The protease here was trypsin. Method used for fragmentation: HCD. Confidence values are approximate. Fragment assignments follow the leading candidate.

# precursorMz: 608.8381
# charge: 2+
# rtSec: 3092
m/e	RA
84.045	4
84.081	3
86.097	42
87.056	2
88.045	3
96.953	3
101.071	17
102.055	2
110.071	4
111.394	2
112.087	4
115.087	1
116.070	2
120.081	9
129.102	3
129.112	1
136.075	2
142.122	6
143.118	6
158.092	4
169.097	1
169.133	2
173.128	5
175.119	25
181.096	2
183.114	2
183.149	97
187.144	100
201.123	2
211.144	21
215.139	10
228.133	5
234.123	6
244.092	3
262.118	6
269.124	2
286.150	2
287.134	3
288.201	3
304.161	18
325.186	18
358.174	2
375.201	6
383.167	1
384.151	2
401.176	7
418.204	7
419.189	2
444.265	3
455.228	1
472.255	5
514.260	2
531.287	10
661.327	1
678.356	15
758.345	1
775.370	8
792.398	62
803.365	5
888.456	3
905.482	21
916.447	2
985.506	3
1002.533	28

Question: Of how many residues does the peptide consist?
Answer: Peptide length = 10 residues.

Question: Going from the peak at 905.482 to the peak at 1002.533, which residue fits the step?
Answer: Gap of 97.051 observed, consistent with residue mass 97.053 for proline (P).

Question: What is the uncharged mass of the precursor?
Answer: Computed: 1215.662 Da. Method: (m/z − 1.00728) × 2.

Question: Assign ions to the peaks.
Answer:
- 175.119: y1
- 304.161: y2
- 418.204: y3
- 531.287: y4
- 678.356: y5
- 792.398: y6
- 905.482: y7
- 1002.533: y8
- 215.139: b2
- 158.092: y1-NH3
- 286.150: y2-H2O
- 287.134: y2-NH3
- 401.176: y3-NH3
- 514.260: y4-NH3
- 661.327: y5-NH3
- 775.370: y6-NH3
- 888.456: y7-NH3
- 985.506: y8-NH3
- 187.144: a2
- 183.149: internal LP-CO
- 211.144: internal LP
- 228.133: internal IN
- 234.123: internal NF-CO
- 244.092: internal NE
- 262.118: internal NF
- 325.186: internal PIN
- 375.201: internal INF
- 472.255: internal PINF
- 84.045: imm E-H2O
- 86.097: imm L/I
- 87.056: imm N
- 102.055: imm E
- 112.087: imm R-NH3
- 120.081: imm F
- 129.112: imm R

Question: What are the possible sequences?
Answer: TLPINFLNER
How sure: high